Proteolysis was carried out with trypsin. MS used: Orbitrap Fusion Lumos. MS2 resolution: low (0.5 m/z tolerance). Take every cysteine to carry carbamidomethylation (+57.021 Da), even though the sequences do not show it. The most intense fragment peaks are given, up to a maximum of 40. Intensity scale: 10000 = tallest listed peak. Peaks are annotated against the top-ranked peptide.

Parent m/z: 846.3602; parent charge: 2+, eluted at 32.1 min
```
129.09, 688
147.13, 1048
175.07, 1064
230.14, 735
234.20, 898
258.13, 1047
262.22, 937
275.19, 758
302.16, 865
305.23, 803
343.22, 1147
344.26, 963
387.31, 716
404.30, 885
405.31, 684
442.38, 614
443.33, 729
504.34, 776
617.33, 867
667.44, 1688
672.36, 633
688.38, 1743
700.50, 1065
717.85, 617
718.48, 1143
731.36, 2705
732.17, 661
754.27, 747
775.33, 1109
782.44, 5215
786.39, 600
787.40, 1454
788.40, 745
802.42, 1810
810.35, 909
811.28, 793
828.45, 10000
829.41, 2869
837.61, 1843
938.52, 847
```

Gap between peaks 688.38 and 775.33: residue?
Gap 86.95: serine (S), residue mass 87.03.

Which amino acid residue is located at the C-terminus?
The residue is lysine (K).

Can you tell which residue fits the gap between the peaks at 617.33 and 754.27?
The peaks are 136.94 apart, matching histidine (H) with residue mass 137.06.

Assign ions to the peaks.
[(147.13, "y1+"), (234.20, "y2+"), (305.23, "y3+"), (688.38, "y7+"), (775.33, "y8+"), (938.52, "y9+"), (667.44, "y12++"), (717.85, "y13++"), (258.13, "b2+"), (617.33, "b5+"), (754.27, "b6+"), (129.09, "y1-H2O+"), (230.14, "a2+"), (837.61, "prec-H2O++")]

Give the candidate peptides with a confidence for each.
EQTEEHYSPNGDASK 99%

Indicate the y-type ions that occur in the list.
y1, y2, y3, y7, y8, y9, y12 and y13.

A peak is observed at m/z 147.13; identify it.
mz=147.13; ion=y1+; description=the last residue (K), charge 1+

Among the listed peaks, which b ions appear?
b2, b5 and b6.

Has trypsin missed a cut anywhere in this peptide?
No site was missed.